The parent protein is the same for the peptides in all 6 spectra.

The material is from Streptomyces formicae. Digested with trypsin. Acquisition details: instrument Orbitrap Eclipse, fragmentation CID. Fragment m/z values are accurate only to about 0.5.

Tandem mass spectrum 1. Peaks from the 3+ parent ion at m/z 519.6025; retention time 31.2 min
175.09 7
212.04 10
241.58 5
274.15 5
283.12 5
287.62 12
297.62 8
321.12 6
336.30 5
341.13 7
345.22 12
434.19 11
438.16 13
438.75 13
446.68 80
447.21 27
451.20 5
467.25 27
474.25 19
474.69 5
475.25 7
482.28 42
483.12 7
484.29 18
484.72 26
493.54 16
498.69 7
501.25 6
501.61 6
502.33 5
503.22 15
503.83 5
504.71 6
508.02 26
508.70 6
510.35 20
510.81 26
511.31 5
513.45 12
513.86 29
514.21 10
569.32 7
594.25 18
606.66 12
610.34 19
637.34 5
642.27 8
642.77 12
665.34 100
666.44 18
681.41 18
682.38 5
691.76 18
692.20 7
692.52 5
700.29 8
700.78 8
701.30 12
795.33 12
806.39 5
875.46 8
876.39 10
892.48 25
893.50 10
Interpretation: [TMTpro]-EC[Carbamidomethyl]APNAQHAVR
ID confidence: 0.99
Assignments: 175.09 y1, 274.15 y2, 341.13 y6 2+, 345.22 y3, 434.19 b1, 438.75 b5 2+, 446.68 y8 2+, 474.25 b6 2+, 482.28 y4, 483.12 y4 isotope, 513.86 precursor-H2O 3+, 594.25 b2, 606.66 b8 2+, 610.34 y5, 637.34 a3, 642.77 b9 2+, 665.34 b3, 666.44 b3 isotope, 681.41 y6, 682.38 y6 isotope, 691.76 b10 2+, 795.33 y7, 875.46 y8-NH3, 876.39 b5, 892.48 y8, 893.50 y8 isotope

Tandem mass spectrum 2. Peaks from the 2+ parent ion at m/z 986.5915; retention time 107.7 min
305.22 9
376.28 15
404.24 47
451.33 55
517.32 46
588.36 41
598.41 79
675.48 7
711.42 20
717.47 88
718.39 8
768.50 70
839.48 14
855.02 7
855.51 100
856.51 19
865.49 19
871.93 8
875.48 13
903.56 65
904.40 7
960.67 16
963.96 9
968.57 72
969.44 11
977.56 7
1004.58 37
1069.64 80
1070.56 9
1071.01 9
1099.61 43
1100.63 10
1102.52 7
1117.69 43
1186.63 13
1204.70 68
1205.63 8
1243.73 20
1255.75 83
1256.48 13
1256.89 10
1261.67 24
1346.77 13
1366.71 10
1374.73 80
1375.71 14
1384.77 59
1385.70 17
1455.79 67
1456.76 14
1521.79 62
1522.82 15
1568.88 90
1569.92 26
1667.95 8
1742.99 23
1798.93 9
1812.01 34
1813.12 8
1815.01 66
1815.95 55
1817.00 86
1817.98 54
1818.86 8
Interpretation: [TMTpro]-VLAEWTLSGLFK[TMTpro]
ID confidence: 0.99
Assignments: 376.28 a1, 404.24 b1, 451.33 y1, 517.32 b2, 588.36 b3, 598.41 y2, 711.42 y3, 717.47 b4, 718.39 b4 isotope, 768.50 y4, 855.51 y5, 856.51 y5 isotope, 875.48 a5, 903.56 b5, 904.40 b5 isotope, 968.57 y6, 969.44 y6 isotope, 977.56 precursor-H2O 2+, 1004.58 b6, 1069.64 y7, 1070.56 y7 isotope, 1099.61 b7-H2O, 1100.63 b7-H2O isotope, 1117.69 b7, 1186.63 b8-H2O, 1204.70 b8, 1205.63 b8 isotope, 1243.73 b9-H2O, 1255.75 y8, 1261.67 b9, 1346.77 a10, 1366.71 y9-H2O, 1374.73 b10, 1375.71 b10 isotope, 1384.77 y9, 1385.70 y9 isotope, 1455.79 y10, 1456.76 y10 isotope, 1521.79 b11, 1522.82 b11 isotope, 1568.88 y11, 1569.92 y11 isotope

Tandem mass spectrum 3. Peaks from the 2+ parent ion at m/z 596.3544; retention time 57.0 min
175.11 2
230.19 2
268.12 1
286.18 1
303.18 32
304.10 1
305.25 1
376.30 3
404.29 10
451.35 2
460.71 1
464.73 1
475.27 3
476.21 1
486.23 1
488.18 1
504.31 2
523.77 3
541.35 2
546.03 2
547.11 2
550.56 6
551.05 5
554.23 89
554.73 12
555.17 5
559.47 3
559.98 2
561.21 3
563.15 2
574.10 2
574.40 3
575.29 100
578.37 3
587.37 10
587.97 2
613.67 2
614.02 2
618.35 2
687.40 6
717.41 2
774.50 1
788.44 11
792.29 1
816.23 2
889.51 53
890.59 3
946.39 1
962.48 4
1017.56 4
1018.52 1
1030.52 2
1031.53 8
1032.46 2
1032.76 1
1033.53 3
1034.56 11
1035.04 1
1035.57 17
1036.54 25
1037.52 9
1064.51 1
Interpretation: [TMTpro]-VAVLSDGAR
ID confidence: 0.99
Assignments: 175.11 y1, 303.18 y3, 376.30 a1, 404.29 b1, 475.27 b2, 476.21 b2 isotope, 574.40 b3, 587.37 precursor-H2O 2+, 687.40 b4, 717.41 y7, 774.50 b5, 788.44 y8, 889.51 b6, 890.59 b6 isotope, 1017.56 b8, 1018.52 b8 isotope

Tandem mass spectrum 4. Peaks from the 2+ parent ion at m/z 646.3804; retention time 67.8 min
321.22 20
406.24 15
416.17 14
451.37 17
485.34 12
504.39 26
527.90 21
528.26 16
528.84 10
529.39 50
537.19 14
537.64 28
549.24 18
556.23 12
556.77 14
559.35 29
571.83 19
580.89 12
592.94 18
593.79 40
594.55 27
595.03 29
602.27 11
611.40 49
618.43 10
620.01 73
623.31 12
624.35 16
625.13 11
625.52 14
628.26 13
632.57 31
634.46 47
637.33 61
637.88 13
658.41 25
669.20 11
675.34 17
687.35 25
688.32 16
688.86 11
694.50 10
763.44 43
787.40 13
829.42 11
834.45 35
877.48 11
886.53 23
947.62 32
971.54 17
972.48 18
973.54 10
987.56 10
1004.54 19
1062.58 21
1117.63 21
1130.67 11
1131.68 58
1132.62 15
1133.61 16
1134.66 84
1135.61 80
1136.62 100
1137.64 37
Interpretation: [TMTpro]-TVEEAIGLR
ID confidence: 0.98
Assignments: 406.24 b1, 529.39 y5, 634.46 b3, 637.33 precursor-H2O 2+, 658.41 y6, 763.44 b4, 787.40 y7, 834.45 b5, 886.53 y8, 947.62 b6, 1004.54 b7, 1117.63 b8

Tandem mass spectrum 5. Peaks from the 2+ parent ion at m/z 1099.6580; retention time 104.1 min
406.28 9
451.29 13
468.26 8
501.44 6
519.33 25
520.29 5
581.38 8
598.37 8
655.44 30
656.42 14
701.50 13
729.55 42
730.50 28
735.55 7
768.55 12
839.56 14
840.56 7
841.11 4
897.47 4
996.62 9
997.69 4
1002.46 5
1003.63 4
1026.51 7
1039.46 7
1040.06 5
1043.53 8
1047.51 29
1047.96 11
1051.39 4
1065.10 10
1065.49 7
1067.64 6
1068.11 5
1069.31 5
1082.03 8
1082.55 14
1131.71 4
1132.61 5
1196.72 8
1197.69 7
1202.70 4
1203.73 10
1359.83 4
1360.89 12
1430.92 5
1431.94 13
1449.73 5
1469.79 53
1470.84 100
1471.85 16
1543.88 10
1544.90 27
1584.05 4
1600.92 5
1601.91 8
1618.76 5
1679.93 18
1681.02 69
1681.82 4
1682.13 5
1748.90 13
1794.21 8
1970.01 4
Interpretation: [TMTpro]-TLPIPGLAEYAIGFK[TMTpro]
ID confidence: 0.99
Assignments: 406.28 b1, 451.29 y1, 501.44 b2-H2O, 519.33 b2, 520.29 b2 isotope, 581.38 y2-NH3, 655.44 y3, 656.42 y3 isotope, 701.50 a4, 729.55 b4, 735.55 y11 2+, 768.55 y4, 839.56 y5, 996.62 b7, 997.69 b7 isotope, 1002.46 y6, 1003.63 y6 isotope, 1067.64 b8, 1131.71 y7, 1196.72 b9, 1197.69 b9 isotope, 1202.70 y8, 1359.83 b10, 1430.92 b11, 1469.79 y11, 1543.88 b12, 1600.92 b13, 1679.93 y13

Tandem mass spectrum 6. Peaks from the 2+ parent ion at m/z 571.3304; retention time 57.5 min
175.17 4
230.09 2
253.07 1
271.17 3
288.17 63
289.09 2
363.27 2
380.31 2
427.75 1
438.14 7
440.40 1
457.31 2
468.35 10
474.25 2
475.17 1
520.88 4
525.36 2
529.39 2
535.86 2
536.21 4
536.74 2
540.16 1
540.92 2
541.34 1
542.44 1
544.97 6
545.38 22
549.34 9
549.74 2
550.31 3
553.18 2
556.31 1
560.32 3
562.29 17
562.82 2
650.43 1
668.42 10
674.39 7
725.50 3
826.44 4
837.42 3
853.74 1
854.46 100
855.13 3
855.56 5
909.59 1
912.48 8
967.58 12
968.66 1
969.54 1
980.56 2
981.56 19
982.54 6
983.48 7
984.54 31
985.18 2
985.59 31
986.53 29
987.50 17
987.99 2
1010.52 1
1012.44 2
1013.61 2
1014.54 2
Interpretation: [TMTpro]-YTVGELR
ID confidence: 0.95
Assignments: 175.17 y1, 271.17 y2-NH3, 288.17 y2, 457.31 y4-NH3, 468.35 b1, 562.29 precursor-H2O 2+, 668.42 b3, 674.39 y6, 725.50 b4, 826.44 a5, 837.42 b5-NH3, 854.46 b5, 967.58 b6, 968.66 b6 isotope

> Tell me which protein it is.
NADH dehydrogenase (KY5_3851c, A0A291QAY0).

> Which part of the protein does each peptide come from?
TLPIPGLAEYAIGFK (139-153), TVEEAIGLR (154-162), YTVGELR (244-250), VAVLSDGAR (269-277), ECAPNAQHAVR (340-350), VLAEWTLSGLFK (422-433).

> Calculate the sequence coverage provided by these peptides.
The sequence coverage is 63 of 462 residues, equal to 14%.